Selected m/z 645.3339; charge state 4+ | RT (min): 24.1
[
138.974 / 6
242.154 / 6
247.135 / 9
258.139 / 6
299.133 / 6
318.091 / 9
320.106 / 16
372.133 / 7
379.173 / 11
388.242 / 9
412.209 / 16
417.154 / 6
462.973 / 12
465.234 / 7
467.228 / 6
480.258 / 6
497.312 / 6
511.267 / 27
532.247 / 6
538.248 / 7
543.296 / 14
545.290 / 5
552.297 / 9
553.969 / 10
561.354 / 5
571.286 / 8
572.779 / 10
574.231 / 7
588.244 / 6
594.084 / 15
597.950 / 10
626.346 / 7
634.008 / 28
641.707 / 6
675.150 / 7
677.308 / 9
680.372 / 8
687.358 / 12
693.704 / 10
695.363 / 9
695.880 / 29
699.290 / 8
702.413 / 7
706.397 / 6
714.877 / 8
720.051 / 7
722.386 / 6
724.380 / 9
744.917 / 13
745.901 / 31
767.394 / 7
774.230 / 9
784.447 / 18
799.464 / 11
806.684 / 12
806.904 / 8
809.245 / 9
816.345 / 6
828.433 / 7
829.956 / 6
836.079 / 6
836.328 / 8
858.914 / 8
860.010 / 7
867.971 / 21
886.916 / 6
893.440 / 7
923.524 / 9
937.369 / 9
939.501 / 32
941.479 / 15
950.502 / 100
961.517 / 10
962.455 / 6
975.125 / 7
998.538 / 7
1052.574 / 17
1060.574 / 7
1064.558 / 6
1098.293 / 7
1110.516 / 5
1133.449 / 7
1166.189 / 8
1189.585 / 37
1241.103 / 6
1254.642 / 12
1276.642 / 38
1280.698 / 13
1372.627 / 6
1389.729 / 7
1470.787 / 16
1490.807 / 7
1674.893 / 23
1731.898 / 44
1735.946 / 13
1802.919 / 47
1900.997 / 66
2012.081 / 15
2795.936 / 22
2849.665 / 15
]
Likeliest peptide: FVCCLLPAGWVLSHLESYKKRE, probability 90%
Explained intensity: 34%; Bonds covered: 10 of 21; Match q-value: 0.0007; Measured neutral mass: 2577.306 Da; Residues the ladder does not order: F1-L6, E16-E22
Ion assignments: 950.50 (y16²⁺); 1802.92 (y15); 1731.90 (y14); 1276.64 (y10); 1189.59 (b11); 939.50 (y7); 634.01 (y16³⁺); 511.27 (int. PAGWV); 1674.89 (y13); 1052.57 (y8); 1470.79 (y12-H2O); 744.92 (y12²⁺); 1389.73 (b13); 998.54 (y17-NH3²⁺); 706.40 (y5-NH3)

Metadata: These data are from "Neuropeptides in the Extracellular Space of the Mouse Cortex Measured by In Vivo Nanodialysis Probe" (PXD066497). Sample species: Mus musculus. The peptides under study were measured in the absence of a protease digestion step. Spectra from timsTOF Pro.